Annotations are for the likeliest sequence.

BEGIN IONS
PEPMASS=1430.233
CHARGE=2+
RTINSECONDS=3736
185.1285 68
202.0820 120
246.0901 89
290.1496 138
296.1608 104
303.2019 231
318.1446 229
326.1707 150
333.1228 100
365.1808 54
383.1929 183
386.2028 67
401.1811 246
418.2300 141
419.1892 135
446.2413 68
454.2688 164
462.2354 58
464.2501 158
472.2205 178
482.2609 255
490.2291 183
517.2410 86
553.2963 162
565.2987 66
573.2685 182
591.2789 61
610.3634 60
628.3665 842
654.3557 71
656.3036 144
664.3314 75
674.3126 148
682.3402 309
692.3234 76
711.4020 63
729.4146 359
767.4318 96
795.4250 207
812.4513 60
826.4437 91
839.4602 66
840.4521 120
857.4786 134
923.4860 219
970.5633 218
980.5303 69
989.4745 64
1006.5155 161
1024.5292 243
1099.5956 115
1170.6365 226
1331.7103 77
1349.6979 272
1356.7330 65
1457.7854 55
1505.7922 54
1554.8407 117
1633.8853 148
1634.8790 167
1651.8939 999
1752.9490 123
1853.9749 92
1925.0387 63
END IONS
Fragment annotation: 303.2019 is y3, 418.2300 is y4, 628.3665 is y6, 729.4146 is y7, 857.4786 is y8, 970.5633 is y9, 1099.5956 is y10, 1170.6365 is y11, 1356.7330 is y13, 1457.7854 is y14, 1554.8407 is y15, 1651.8939 is y16, 826.4437 is y16²⁺, 1752.9490 is y17, 1853.9749 is y18, 1925.0387 is y19, 185.1285 is b2, 517.2410 is b5, 610.3634 is y6-H2O, 711.4020 is y7-H2O, 839.4602 is y8-H2O, 840.4521 is y8-NH3, 1633.8853 is y16-H2O, 1634.8790 is y16-NH3, 202.0820 is internal NS, 246.0901 is internal MN, 296.1608 is internal TPP, 318.1446 is internal PGY, 326.1707 is internal PLD, 333.1228 is internal MNS, 383.1929 is internal PPTS, 419.1892 is internal PGYT, 482.2609 is internal PPTSV, 490.2291 is internal PGYTA, 553.2963 is internal PPTSVA, 591.2789 is internal PGYTAT
Proposed peptides:
1. LAMNSPGYTATTPPTSVAELQTPLDGVK: 99%
Modified residues: none; Molecular formula: C125H203N31O43S; Calculated monoisotopic mass: 2858.4372 Da; Intensity explained: 63%; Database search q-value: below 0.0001; Protein: EF-hand domain-containing protein (LMXM_08_29_1170, E9ALV6); Position in protein: 253-280; Protein's organism: Leishmania mexicana; Order not fixed by the main ion series: L1-A2, M3-S5, P6-T9, S16-V17, P23-L24, G26-K28

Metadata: The biological source of the sample is Leishmania mexicana MHOM/GT/2001/U1103. Recorded for this sample: strain: MHOM/GT/2001/U1103 Cas9 T7; material: flagellar skeletons (axonemes) of promastigotes; genotype: parental (Cas9 T7); extract: detergent- and salt-insoluble flagellar skeleton fraction. The proteins had been digested by trypsin. Measured on Q Exactive (HCD).